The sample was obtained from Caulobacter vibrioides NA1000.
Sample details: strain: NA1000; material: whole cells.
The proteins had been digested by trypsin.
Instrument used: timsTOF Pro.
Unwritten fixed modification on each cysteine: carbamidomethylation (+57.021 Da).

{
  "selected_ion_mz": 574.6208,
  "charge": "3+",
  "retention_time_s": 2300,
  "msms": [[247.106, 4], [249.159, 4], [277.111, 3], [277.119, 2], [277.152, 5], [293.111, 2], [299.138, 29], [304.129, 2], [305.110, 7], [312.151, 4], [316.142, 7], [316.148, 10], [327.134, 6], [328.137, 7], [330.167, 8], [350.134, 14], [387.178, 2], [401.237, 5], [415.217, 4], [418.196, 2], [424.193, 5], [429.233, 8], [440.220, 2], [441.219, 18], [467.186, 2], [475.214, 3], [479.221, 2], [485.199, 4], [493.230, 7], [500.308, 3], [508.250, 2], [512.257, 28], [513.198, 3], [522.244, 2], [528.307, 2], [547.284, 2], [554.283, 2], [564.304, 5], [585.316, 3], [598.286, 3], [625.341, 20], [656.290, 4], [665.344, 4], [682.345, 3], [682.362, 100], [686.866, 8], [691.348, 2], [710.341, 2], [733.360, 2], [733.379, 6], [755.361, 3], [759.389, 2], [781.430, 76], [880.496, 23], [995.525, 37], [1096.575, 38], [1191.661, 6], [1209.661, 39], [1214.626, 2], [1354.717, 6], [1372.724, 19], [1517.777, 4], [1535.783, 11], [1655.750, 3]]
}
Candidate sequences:
- GEYYLTDVVGLAHER: 99%
Calculated mass: 1720.8420 Da | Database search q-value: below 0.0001 | From protein: Bifunctional protein GlmU (glmU, B8GYT1) | Position in protein: 205-219 | Precursor neutral mass: 1720.841 Da | Residues whose order the peaks leave open: G1-E2, H13-R15
Peak assignments: internal YL-CO at 249.16; internal YL at 277.15; internal EY at 293.11; internal YY-CO at 299.14; internal TDV at 316.15; internal YY at 327.13; internal LTD at 330.17; b3 at 350.13; internal TDVV at 415.22; y3-NH3 at 424.19; internal LTDV at 429.23; internal YYL at 440.22; y3 at 441.22; a4 at 485.20; internal YLTD at 493.23; y4 at 512.26; b4 at 513.20; y5 at 625.34; y6 at 682.36; y12(2+) at 686.87; y13-H2O(2+) at 759.39; y7 at 781.43; y8 at 880.50; y9 at 995.53; y10 at 1096.58; y11 at 1209.66; y12-H2O at 1354.72; y12 at 1372.72; y13-H2O at 1517.78; y13 at 1535.78